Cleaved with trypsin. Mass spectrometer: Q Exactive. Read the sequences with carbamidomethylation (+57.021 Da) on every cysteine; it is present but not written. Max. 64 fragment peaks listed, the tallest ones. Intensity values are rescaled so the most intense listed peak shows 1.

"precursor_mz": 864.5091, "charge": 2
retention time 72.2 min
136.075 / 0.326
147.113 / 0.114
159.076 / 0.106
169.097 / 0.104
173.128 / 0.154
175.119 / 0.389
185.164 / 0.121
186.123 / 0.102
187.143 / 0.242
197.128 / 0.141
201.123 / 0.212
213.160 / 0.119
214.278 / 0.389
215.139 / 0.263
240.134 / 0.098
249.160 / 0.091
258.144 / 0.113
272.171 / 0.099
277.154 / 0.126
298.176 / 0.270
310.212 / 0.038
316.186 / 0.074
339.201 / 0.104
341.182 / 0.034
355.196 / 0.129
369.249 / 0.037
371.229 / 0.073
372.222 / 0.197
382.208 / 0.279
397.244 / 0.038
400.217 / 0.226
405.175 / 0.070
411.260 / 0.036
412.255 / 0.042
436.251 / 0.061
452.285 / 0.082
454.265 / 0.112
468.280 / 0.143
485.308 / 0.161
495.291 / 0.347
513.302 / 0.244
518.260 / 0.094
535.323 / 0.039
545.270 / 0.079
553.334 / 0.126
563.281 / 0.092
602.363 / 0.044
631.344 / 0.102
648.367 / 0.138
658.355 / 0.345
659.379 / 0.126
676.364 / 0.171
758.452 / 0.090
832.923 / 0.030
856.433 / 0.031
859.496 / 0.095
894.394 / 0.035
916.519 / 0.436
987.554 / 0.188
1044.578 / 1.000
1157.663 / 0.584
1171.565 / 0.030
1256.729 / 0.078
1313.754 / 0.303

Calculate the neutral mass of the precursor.
The value is 1727.004 Da, the product of (m/z − 1.00728) and 2.

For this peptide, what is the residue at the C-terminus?
R, that is, arginine.

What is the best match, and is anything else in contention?
1) TLTVGVLGAGTVGSQVIR: 99%

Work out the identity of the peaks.
175.119 y1+; 602.363 y5+; 659.379 y6+; 758.452 y7+; 859.496 y8+; 916.519 y9+; 987.554 y10+; 1044.578 y11+; 1157.663 y12+; 1256.729 y13+; 1313.754 y14+; 215.139 b2+; 316.186 b3+; 648.367 y14-H2O++; 197.128 b2-H2O+; 298.176 b3-H2O+; 397.244 b4-H2O+; 454.265 b5-H2O+; 553.334 b6-H2O+; 187.143 a2+; 159.076 internal GT; 173.128 internal TV-CO; 185.164 internal VL-CO; 201.123 internal TV; 213.160 internal VL; 240.134 internal TVG-H2O; 258.144 internal TVG; 369.249 internal VGVL; 371.229 internal LTVG

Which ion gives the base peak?
The signal at m/z 1044.578 corresponds to y11+, namely the last 11 residues (GAGTVGSQVIR), charge 1+.

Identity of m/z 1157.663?
The ion y12+ gives the peak at m/z 1157.663; it corresponds to the last 12 residues (LGAGTVGSQVIR), charge 1+.

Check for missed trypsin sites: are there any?
The peptide contains none.